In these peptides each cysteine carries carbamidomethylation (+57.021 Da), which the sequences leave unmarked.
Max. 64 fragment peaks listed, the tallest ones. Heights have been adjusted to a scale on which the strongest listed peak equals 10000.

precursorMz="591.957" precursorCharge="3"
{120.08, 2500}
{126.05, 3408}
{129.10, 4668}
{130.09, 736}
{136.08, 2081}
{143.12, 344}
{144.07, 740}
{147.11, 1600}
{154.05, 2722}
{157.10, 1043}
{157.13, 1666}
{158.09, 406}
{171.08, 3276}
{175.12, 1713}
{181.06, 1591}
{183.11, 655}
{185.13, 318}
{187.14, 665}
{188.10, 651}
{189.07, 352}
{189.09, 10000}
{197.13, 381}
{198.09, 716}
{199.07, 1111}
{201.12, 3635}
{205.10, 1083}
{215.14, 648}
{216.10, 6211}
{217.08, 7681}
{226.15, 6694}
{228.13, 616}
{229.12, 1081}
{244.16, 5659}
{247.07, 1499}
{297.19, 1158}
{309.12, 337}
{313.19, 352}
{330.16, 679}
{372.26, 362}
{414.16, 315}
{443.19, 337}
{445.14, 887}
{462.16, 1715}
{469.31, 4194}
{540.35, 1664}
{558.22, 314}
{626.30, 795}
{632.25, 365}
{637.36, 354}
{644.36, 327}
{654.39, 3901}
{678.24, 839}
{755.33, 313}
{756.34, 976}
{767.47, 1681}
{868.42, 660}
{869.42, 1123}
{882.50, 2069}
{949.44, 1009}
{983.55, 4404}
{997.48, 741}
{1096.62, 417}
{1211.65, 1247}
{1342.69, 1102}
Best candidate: SESQMDITDINAPKPK
How sure: firm
Modified residues: none | Bonds covered: 13 of 15 | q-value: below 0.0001 | Protein: Neprilysin (Mme, Q61391) | Location: 4-19
Identified fragments: 189.09 (a2); 217.08 (b2); 226.15 (y2-H2O); 216.10 (int(SQ)); 244.16 (y2); 129.10 (y1-H2O); 983.55 (y9); 469.31 (y4); 654.39 (y6); 201.12 (int(DI-CO)); 882.50 (y8); 462.16 (int(SQMD)); 767.47 (y7); 540.35 (y5); 147.11 (y1); 247.07 (int(MD)); 1211.65 (y11); 297.19 (int(APK)); 199.07 (b2-H2O); 1342.69 (y12); 229.12 (int(DI)); 678.24 (b6); 130.09 (y1-NH3); 198.09 (int(SQ-H2O)); 330.16 (int(DIT)); 187.14 (int(IT-CO)); 188.10 (int(SQ-CO)); 215.14 (int(IT)); 228.13 (int(IN)); 1096.62 (y10); 197.13 (int(IT-H2O)); 372.26 (y3); 637.36 (y6-NH3); 414.16 (b4-H2O)

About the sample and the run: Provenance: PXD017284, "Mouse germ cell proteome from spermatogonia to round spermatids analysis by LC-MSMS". Organism of origin: Mus musculus. Sample details: material: male germ cells; fraction: fraction 1. Enzyme: trypsin. The measurements used Q Exactive HF as the mass spectrometer and HCD for fragmentation.